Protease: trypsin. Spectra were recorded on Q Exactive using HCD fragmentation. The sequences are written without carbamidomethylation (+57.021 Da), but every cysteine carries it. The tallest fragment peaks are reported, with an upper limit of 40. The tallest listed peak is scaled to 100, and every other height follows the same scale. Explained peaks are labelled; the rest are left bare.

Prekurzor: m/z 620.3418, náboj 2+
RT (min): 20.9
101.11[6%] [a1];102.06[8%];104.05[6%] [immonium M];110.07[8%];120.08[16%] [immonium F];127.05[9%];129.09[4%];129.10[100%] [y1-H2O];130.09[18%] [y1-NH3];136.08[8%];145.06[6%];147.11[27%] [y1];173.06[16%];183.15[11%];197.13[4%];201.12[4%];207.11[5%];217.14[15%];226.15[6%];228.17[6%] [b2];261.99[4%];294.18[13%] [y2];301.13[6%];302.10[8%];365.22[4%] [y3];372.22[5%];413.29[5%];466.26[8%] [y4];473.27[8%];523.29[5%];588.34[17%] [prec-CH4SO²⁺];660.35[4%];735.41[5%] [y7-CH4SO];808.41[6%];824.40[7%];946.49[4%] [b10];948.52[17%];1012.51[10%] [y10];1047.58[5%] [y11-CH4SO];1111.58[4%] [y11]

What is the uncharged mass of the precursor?
In daltons, 1238.669, from (m/z − 1.00728) × 2.

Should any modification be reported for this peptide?
Yes. What should be reported: oxidation on M6.

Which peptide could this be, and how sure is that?
KVGGVM[Oxidation]SVTAFK, probability 0.99